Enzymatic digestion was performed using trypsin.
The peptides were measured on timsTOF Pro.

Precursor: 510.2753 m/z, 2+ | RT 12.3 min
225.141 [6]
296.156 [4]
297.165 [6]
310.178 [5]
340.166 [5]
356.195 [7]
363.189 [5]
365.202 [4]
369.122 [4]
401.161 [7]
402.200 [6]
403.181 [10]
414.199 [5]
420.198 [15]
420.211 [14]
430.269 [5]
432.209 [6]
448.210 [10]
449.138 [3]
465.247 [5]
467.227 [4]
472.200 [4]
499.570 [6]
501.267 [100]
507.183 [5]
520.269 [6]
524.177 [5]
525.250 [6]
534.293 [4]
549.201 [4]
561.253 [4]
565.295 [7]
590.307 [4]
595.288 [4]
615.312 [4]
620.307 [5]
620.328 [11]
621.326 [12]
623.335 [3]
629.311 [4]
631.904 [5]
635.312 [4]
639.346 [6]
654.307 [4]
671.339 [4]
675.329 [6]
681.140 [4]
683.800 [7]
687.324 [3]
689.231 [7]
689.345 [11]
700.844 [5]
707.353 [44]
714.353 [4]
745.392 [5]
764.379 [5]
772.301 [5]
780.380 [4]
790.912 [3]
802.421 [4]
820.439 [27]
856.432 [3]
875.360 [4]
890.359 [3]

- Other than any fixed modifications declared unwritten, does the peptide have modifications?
  No modification to report.

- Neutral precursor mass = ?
  M = (m/z − 1.00728) × 2 = 1018.536 Da.

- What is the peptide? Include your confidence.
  {"QAISTVGSEK": 0.99}

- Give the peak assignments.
  363.189: y3+
420.211: y4+
620.328: y6+
707.353: y7+
820.439: y8+
501.267: b5+
402.200: y4-H2O+
403.181: y4-NH3+
689.345: y7-H2O+
802.421: y8-H2O+
296.156: b3-NH3+
639.346: b7-H2O+